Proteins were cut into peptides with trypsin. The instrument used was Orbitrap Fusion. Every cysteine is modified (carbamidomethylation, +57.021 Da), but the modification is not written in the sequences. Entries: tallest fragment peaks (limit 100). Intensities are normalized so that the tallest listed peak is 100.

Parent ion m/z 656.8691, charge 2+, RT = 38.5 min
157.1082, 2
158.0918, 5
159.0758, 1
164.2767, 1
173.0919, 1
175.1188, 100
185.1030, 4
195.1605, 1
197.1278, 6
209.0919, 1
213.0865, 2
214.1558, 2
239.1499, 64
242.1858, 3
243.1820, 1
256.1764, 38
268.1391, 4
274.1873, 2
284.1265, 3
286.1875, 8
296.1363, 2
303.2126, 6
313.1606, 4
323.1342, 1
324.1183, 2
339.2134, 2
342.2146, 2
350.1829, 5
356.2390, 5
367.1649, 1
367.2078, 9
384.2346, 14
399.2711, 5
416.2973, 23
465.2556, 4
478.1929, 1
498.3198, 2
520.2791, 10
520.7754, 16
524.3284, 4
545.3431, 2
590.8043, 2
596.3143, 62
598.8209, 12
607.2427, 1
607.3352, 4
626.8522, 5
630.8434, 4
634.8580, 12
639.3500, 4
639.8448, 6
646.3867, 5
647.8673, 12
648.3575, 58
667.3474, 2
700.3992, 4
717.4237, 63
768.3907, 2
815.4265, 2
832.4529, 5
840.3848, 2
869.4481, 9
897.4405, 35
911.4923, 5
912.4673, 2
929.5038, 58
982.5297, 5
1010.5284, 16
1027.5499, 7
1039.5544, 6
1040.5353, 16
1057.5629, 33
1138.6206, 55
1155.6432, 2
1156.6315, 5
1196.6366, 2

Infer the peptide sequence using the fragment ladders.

Since the precursor at m/z 656.8691 has charge 2+, its neutral mass is 1311.724 Da.

Here is the y series, read from the C-terminus and starting from water plus a proton (19.018):
y1 175.1188: +156.1010 = R
y2 303.2126: +128.0938 = K
y3 416.2973: +113.0847 = L/I
y4 545.3431: +129.0458 = E
y5 646.3867: +101.0436 = T
y6 717.4237: +71.0370 = A
y7 832.4529: +115.0292 = D
y8 929.5038: +97.0509 = P
y9 1057.5629: +128.0591 = Q
Between the last y ion and the whole peptide (MH+): 255.17 = perhaps R + V (order unknown)

b fragments, read from the N-terminus, starting with one proton (1.007):
b2 256.1764: +255.1691 = perhaps R + V (order unknown)
b3 384.2346: +128.0582 = Q
b5 596.3143: +212.0797 = perhaps D + P (order unknown)
b6 667.3474: +71.0331 = A
b8 897.4405: +230.0931 = perhaps E + T, or M + V (order unknown)
b9 1010.5284: +113.0879 = L/I
b10 1138.6206: +128.0922 = K
From the final b ion to the full peptide (MH+, water subtracted): 156.10 = R

The steps fix [255.1691]QPDATELKR, where a mass stands for residues that they leave open. L is written for L/I.

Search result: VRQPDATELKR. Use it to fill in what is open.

255.1691 Da is VR, whose residues add up to 255.170.
The peptide's calculated mass is 1311.726 Da.

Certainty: near certain, 99%
Fragment assignments: y1 = 175.1188; b2-NH3 = 239.1499; y6 = 717.4237; b5 = 596.3143; y8 = 929.5038; parent-NH3²⁺ = 648.3575; b10 = 1138.6206; b2 = 256.1764; b8 = 897.4405; y9 = 1057.5629; y3 = 416.2973; b9 = 1010.5284; y9-NH3²⁺ = 520.7754; y9-NH3 = 1040.5353; b3 = 384.2346; y10-NH3²⁺ = 598.8209; parent-H2O²⁺ = 647.8673; y9-H2O²⁺ = 520.2791; b3-NH3 = 367.2078; a8 = 869.4481; y2-NH3 = 286.1875; y2 = 303.2126; y9-H2O = 1039.5544; y7 = 832.4529; y8-H2O = 911.4923; y3-NH3 = 399.2711; a3 = 356.2390; a9 = 982.5297; y5 = 646.3867; y1-NH3 = 158.0918; y8²⁺ = 465.2556; y10²⁺ = 607.3352; y6-NH3 = 700.3992; internal-LK = 242.1858; y1-H2O = 157.1082; b6 = 667.3474; y10-NH3 = 1196.6366; y4 = 545.3431; internal-PD = 213.0865; y7-NH3 = 815.4265; internal-AT = 173.0919